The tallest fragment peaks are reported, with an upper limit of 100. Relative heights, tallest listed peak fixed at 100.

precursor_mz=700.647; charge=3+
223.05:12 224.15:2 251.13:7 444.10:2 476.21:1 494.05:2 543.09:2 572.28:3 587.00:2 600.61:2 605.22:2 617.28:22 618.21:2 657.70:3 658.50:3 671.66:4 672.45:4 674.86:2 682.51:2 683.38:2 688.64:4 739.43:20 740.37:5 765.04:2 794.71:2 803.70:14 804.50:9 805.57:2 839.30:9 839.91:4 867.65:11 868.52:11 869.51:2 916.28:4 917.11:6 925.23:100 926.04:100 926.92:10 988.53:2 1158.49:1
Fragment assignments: 572.28 -> y4+ | 543.09 -> y9++ | 600.61 -> y10++ +D | 657.70 -> y11++ +N[Deamidated] | 739.43 -> y12++ +Y | 803.70 -> y13++ +E | 839.30 -> y14++ +A | 867.65 -> y15++ +G | 925.23 -> y16++ +N[Deamidated] | 617.28 -> y16+++ | 671.66 -> y17+++ +Y | 251.13 -> b2+ +SY | 223.05 -> a2+
Best candidate: SYN[Deamidated]GAEYN[Deamidated]DVVGKEPNWR
Chance of being right: 0.90
Formula: C92H130N24O33
Monoisotopic mass: 2098.9232 Da
Neutral mass: 2098.919 Da

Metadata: The sample derives from Arabidopsis thaliana. Enzymatic digestion was performed using trypsin. Acquisition was done on LTQ Orbitrap Velos. Low-resolution MS/MS; allow 0.5 m/z on fragment masses.